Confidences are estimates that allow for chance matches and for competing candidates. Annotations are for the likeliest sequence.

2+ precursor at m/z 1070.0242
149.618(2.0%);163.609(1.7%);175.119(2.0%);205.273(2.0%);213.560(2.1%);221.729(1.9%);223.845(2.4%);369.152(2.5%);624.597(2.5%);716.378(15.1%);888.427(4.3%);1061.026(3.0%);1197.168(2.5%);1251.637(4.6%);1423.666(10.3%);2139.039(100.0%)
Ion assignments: 175.119 -> y_1 +R | 716.378 -> y_6 | 888.427 -> y_8 +GD | 1423.666 -> b_13 | 1061.026 -> precursor-H2O 2+ | 2139.039 -> precursor
Assignment: LLPPLRDTDDDGDMPELAR, probability 60%; else something unlisted, probability 40%

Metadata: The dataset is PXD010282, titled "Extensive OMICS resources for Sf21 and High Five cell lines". The study covers Spodoptera frugiperda and Trichoplusia ni. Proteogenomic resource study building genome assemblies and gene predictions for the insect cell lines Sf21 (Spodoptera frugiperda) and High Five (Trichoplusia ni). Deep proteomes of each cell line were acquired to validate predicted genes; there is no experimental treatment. The sample: strain: High Five; material: cells; extract: tryptic peptides, high pH reversed-phase prefractionated; method: MaxQuant Andromeda peak list, HCD FTMS. Peptides were generated by digestion with trypsin. Fragment peaks have been charge-reduced to 1+ wherever their charge could be determined.